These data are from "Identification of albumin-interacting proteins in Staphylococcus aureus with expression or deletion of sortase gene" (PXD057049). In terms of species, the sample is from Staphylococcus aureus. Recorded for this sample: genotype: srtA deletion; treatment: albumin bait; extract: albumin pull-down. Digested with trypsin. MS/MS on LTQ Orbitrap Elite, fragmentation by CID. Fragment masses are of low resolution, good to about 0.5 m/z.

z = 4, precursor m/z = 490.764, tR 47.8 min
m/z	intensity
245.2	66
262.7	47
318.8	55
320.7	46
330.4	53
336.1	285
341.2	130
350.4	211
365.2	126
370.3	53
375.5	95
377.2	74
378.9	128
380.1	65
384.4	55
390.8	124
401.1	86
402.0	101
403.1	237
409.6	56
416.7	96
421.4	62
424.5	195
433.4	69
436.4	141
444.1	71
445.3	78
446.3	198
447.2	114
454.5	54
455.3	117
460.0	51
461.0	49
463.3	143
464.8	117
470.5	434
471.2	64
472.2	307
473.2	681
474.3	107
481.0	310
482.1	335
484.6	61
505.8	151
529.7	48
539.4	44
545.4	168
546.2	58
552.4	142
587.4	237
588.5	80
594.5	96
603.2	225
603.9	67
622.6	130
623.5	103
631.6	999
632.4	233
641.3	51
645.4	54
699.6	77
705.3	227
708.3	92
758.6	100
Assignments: y3+ +SLR (375.5), y4+ +A (446.3), y7++ +C(cam)K(me)V (424.5), y8++ +L (481.0), y10++ +DE (603.2), y11++ +G (631.6), y12++ +F (705.3), y12+++ (470.5), b5+ (552.4), b6++ +F (350.4), b7++ +G (378.9), b8++ +D (436.4), y5+ or y9++ (545.4)
Interpretation: SLHTLFGDELC(cam)K(me)VASLR
Match confidence: low, 55%
Close rivals: SLHTLFGDE(me)LC(cam)KVASLR (very low, 20%); SLHTLFGD(me)ELC(cam)KVASLR (very low, 10%)
Localization is not certain.
Source protein: Albumin (ALB, P02769)
Location: 89-105
Organism: Bos taurus
Observed mass: 1959.027 Da